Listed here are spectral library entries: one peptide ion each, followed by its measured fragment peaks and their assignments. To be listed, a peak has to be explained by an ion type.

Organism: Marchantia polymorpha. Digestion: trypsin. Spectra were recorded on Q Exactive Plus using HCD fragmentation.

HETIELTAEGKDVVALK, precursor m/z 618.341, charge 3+
102.055: 30 <Imm-E>; 110.072: 100 <Imm-H>; 129.102: 78 <y1-H2O>; 130.086: 44 <y1-NH3>; 147.113: 84 <y1>; 171.112: 9 <int VA>
186.124: 11 <int GK>; 187.144: 18 <int TI-CO>; 197.128: 15 <int TI-H2O>; 201.087: 9 <int AE>; 215.139: 22 <int TI>; 225.123: 7 <int IE-H2O>
239.114: 26 <a2>; 243.134: 19 <int IE>; 249.099: 12 <b2-H2O>; 260.198: 21 <y2>; 267.108: 51 <b2>; 331.235: 18 <y3>
403.706: 16 <b7-H2O^2>; 412.711: 12 <b7^2>; 415.261: 16 <y8^2>; 439.222: 8 <b8-H2O^2>; 463.229: 9 <b4-H2O>; 470.776: 13 <y9-H2O^2>
479.784: 9 <y9^2>; 515.302: 7 <y10^2>; 529.367: 8 <y5>; 565.824: 15 <y11^2>; 592.278: 10 <b5-H2O>; 610.283: 44 <b5>
612.337: 24 <precursor-H2O^3>; 622.367: 11 <y12^2>; 644.403: 17 <y6>; 653.821: 8 <b12-H2O^2>; 662.813: 7 <b12^2>; 686.892: 8 <y13^2>
712.356: 16 <b13^2>; 723.370: 23 <b6>; 793.954: 23 <y15^2>; 806.400: 21 <b7-H2O>; 824.417: 18 <b7>; 829.502: 28 <y8>
858.473: 25 <y16^2>; 877.457: 7 <b8-H2O>; 895.450: 13 <b8>; 958.553: 21 <y9>; 1024.484: 13 <b9>; 1029.596: 14 <y10>
1130.650: 8 <y11>
Assignment confidence: 99%

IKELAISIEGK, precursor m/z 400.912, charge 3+
102.055: 6 <Imm-E>; 129.102: 45 <y1-H2O>; 130.086: 7 <y1-NH3>; 147.112: 13 <y1>; 186.123: 9 <y2-H2O>; 187.107: 3 <y2-NH3>
204.134: 66 <y2>; 223.633: 6 <y4^2>; 242.185: 4 <b2>; 267.148: 7 <y5^2>; 298.212: 6 <int LAI>; 312.156: 3 <int SIE-H2O>
314.168: 9 <int ELA>; 315.165: 54 <y3-H2O>; 323.693: 3 <y6^2>; 330.164: 3 <int SIE>; 333.175: 51 <y3>; 353.217: 3 <b3-H2O>
371.227: 7 <b3>; 427.253: 2 <int ELAI>; 442.265: 29 <int KELA>; 446.260: 27 <y4>; 484.310: 6 <b4>; 527.352: 5 <a5>
533.291: 100 <y5>; 537.336: 3 <b5-H2O>; 555.349: 36 <b5>; 646.375: 15 <y6>; 668.433: 4 <b6>
Assignment confidence: 99%

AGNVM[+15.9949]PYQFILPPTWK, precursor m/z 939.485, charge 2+
120.080: 6 <Imm-F>; 129.102: 4 <y1-H2O>; 130.086: 2 <y1-NH3>; 136.075: 5 <Imm-Y>; 147.112: 3 <y1>; 159.091: 3 <Imm-W>
183.149: 3 <int LP-CO>; 186.124: 3 <int NV-CO>; 211.143: 2 <int LP>; 214.118: 3 <int NV>; 243.108: 19 <b3>; 247.111: 4 <int VM[+15.9949]>
261.124: 3 <int PY>; 314.181: 13 <a4>; 333.190: 3 <y2>; 342.177: 14 <b4>; 361.152: 3 <int NVM[+15.9949]>; 389.181: 5 <int PYQ>
418.176: 2 <int GNVM[+15.9949]>; 425.214: 12 <b5-CH4SO>; 461.217: 5 <a5>; 472.184: 13 <b5-NH3>; 489.211: 19 <b5>; 531.291: 6 <y4>
536.247: 3 <int PYQF>; 610.334: 6 <y5-H2O>; 628.344: 100 <y5>; 649.333: 7 <int PYQFI>; 695.380: 2 <y11^2>; 741.429: 14 <y6>
762.412: 8 <int PYQFIL>; 768.894: 7 <y12^2>; 854.509: 4 <y7>; 860.362: 2 <b8-NH3>; 877.376: 2 <b8>; 907.486: 10 <precursor-CH4SO^2>
960.450: 2 <b9-CH4SO>; 1001.578: 12 <y8>; 1007.422: 2 <b9-NH3>; 1120.509: 2 <b10-NH3>; 1129.628: 4 <y9>; 1137.530: 4 <b10>
1233.587: 3 <b11-NH3>; 1250.615: 5 <b11>; 1292.696: 3 <y10>; 1389.754: 50 <y11>; 1536.795: 7 <y12>
Assignment confidence: 99%